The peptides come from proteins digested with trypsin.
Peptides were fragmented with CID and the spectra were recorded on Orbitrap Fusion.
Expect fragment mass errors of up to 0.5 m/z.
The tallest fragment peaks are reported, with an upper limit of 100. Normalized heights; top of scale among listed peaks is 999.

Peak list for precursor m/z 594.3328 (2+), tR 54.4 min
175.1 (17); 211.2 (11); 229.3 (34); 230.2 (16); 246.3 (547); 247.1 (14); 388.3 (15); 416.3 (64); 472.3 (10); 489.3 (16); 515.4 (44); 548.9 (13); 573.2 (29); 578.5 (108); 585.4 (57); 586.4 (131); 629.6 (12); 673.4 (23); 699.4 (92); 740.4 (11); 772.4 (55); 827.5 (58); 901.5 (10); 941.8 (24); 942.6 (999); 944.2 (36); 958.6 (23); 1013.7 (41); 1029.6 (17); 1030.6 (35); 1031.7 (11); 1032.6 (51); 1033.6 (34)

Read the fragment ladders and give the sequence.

The precursor's neutral mass is 1186.651 Da, given m/z 594.3328 and charge 2+.

For the y series, read from the C-terminus and start from water plus a proton (19.018):
y1 175.1: +156.1 = R
y2 246.3: +71.2 = A
y ion 673.4: +427.1 = an unassigned stretch
y ion 772.4: +99.0 = V
Whole peptide (MH+) minus the last y ion: 415.3 = a gap that fits W, or A + D, or E + G, or S + V, after taking off the terminal +229.16 (order open)

b ladder, read from the N-terminal end, beginning with a proton (1.007):
b ion 416.3: +415.3 = a gap that fits W, or A + D, or E + G, or S + V, after taking off the terminal +229.16 (order open)
b ion 515.4: +99.1 = V
b ion 586.4: +71.0 = A
b ion 699.4: +113.0 = L/I
b ion 827.5: +128.1 = Q
b ion 942.6: +115.1 = D
b ion 1013.7: +71.1 = A
(MH+ - H2O) less the final b ion: 155.9 = R

Partial sequence: [415.3]VALQDAR. Mass does not tell L from I, so L stands for either.

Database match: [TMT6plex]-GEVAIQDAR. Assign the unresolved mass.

415.3: [TMT6plex]-GE, 415.227 by calculation
The peptide's calculated mass is 1186.651 Da.

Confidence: 99%
Explained peaks:
942.6 b7
246.3 y2
586.4 b4
699.4 b5
416.3 b2
827.5 b6
772.4 y7
515.4 b3
1013.7 b8
229.3 y2-NH3
673.4 y6
175.1 y1
388.3 a2